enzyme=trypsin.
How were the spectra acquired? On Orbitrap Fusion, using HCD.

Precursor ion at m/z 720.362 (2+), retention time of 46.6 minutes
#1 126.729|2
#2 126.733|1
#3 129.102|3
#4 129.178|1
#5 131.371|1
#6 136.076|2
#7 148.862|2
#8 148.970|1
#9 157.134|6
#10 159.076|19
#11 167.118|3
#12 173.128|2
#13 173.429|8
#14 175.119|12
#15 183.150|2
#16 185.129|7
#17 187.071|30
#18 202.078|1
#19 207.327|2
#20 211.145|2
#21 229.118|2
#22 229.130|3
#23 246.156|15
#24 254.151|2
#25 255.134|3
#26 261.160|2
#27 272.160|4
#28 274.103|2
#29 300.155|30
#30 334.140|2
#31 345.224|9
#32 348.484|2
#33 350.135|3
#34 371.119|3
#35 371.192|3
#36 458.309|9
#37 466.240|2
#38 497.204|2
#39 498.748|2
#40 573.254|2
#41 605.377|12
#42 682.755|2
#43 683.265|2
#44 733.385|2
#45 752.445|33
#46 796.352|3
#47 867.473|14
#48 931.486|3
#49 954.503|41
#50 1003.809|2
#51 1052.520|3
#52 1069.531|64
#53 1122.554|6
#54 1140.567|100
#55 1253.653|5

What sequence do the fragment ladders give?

At charge 2+, a precursor m/z of 720.362 gives a neutral mass of 1438.709 Da.

Reading the y ions from the C-terminus, with water plus a proton (19.018) as the start:
y1 175.119: +156.101 = R
y2 246.156: +71.037 = A
y3 345.224: +99.068 = V
y4 458.309: +113.085 = L/I
y5 605.377: +147.068 = F
y6 752.445: +147.068 = F
y7 867.473: +115.028 = D
y8 954.503: +87.030 = S
y9 1069.531: +115.028 = D
y10 1140.567: +71.036 = A
y11 1253.653: +113.086 = L/I
MH+ exceeds the last y ion by 186.06, corresponding to a mass that would fit W, or A + D, or E + G

b ladder as read from the N-terminus, with a proton (1.007) as the base:
b ion 187.071: +186.064 = a mass that would fit W, or A + D, or E + G
b ion 300.155: +113.084 = L/I
b ion 371.192: +71.037 = A
b ion 573.254: +202.062 = a mass that would fit A + M, or C + V, or D + S

Partial sequence: {186.064}LADSDFFLVAR. Each L may be isoleucine.

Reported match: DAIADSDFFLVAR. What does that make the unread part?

186.064 Da is DA, whose residues add up to 186.064.
Calculated mass 1438.709 Da; observed 1438.709 Da.

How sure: 99%
Identified fragments: 1140.57: y10, 1069.53: y9, 954.50: y8, 752.45: y6, 300.16: b3, 187.07: b2, 159.08: a2, 246.16: y2, 867.47: y7, 605.38: y5, 175.12: y1, 345.22: y3, 458.31: y4, 185.13: internal AI, 1122.55: y10-H2O, 157.13: internal AI-CO, 1253.65: y11, 272.16: a3, 229.13: y2-NH3, 371.19: b4, 350.14: internal SDF, 261.16: internal FL, 274.10: internal ADS, 497.20: internal SDFF, 573.25: b6